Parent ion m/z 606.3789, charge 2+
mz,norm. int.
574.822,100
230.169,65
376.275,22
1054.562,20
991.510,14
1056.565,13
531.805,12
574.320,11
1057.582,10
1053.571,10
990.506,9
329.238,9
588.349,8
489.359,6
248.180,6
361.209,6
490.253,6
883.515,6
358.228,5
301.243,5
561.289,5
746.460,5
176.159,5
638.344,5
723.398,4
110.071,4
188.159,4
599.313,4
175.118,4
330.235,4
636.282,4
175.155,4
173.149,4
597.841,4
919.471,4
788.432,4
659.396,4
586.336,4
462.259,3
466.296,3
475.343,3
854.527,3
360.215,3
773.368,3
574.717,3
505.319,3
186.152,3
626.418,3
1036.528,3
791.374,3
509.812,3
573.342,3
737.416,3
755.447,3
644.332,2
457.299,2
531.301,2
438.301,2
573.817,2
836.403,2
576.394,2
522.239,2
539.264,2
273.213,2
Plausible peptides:
* [+229.1629]-VHGDVVK[+229.1629] - 0.90
Modified residues: a TMT 6/10/11-plex tag on the N-terminus and a TMT 6/10/11-plex tag on K7; Formula: C49[13C]8H96N12[15N]2O14; Monoisotopic mass: 1210.7440 Da; Backbone bonds with an ion: 5 of 6; Order not fixed by the main ion series: G3-D4
Ions assigned: 110.071 imm H, 230.169 intact tag, 301.243 a1, 329.238 b1, 376.275 y1, 438.301 a2, 466.296 b2, 475.343 y2, 638.344 b4, 737.416 b5, 746.460 y5, 883.515 y6

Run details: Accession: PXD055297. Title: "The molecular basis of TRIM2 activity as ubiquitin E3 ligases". Species listed for the study: Homo sapiens and Mus musculus. Experimental condition: method: TMT isobaric labelling, high pH reversed-phase fractionation, nanoLC-MS/MS DDA; fraction: fraction 11. The peptides result from digestion with trypsin. For these spectra the fragmentation method was HCD.